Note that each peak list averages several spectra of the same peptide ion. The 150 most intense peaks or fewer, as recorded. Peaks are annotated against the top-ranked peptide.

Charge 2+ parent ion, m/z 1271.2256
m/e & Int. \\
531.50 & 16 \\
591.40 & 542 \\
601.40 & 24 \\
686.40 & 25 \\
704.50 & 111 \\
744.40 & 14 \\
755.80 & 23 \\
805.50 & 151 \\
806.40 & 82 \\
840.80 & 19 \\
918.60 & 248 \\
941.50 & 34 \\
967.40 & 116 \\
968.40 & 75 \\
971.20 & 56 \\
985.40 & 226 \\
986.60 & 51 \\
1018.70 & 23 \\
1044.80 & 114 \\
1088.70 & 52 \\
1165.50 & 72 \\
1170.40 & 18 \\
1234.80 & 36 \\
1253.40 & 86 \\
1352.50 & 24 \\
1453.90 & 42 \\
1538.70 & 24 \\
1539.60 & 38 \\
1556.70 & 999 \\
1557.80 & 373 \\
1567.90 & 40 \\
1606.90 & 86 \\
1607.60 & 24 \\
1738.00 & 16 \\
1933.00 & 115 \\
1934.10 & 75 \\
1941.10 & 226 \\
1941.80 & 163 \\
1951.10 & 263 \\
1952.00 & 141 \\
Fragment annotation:
591.40 y5
704.50 y6 +L
805.50 y7 +T
918.60 y8 +L
1088.70 y10 +AV
1556.70 y15
1941.10 y19
971.20 y19²⁺
1044.80 y20²⁺ +F
1165.50 y22²⁺ +LQ
601.40 b5
1453.90 b14
1951.10 b19
686.40 y6-H2O
1606.90 b16-NH3
806.40 y7 13C
1557.80 y15 13C
1952.00 b19 13C
Candidate: IVLQFPSTVPANSVAVLTLPFTAR
Chance of being right: 90%
PTMs: none | Chemical formula: C119H193N29O32 | Monoisotopic mass: 2540.4366 Da | Explained intensity: 74% | Backbone bonds with an ion: 9 of 23 | Protein: Aminopeptidase 1 (ape1, Q9USX1) | Residues whose order the peaks leave open: I1-V2, L3-Q4, P6-V9, P10-V14, A15-V16, P20-R24

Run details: The sample under study is from Schizosaccharomyces pombe. Dissociation method: CID. Fragment m/z values are accurate only to about 0.5.